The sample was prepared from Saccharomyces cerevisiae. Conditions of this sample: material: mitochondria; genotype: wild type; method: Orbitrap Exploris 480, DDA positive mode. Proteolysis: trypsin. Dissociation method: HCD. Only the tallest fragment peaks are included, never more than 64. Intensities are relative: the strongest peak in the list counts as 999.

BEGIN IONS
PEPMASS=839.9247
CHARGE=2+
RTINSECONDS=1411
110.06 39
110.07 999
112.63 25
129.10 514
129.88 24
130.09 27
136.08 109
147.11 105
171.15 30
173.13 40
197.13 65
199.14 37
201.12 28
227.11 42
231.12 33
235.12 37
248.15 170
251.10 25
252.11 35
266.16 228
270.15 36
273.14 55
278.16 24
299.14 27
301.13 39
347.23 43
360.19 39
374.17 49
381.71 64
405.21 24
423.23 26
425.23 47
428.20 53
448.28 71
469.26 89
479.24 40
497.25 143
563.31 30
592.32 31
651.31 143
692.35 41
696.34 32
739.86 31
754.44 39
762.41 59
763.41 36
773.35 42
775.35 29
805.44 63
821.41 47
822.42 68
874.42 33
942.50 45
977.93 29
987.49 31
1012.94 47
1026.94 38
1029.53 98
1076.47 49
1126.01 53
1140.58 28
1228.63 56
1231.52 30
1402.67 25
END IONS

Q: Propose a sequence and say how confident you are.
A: LSSYAQSHLEN[Deamidated]TSIK (0.99)

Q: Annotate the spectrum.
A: 110.07 (Imm-H) | 129.10 (y1-H2O) | 130.09 (y1-NH3) | 136.08 (Imm-Y) | 147.11 (y1) | 173.13 (a2) | 201.12 (b2) | 251.10 (int SY) | 270.15 (b3-H2O) | 347.23 (y3) | 448.28 (y4) | 563.31 (y5) | 692.35 (y6) | 696.34 (y12++) | 739.86 (y13++) | 805.44 (y7) | 874.42 (b8) | 942.50 (y8) | 987.49 (b9) | 1029.53 (y9) | 1228.63 (y11)

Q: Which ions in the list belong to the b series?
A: b2, b8 and b9.

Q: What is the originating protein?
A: Rotenone-insensitive NADH-ubiquinone oxidoreductase, mitochondrial (NDI1, P32340), residues 285 to 299.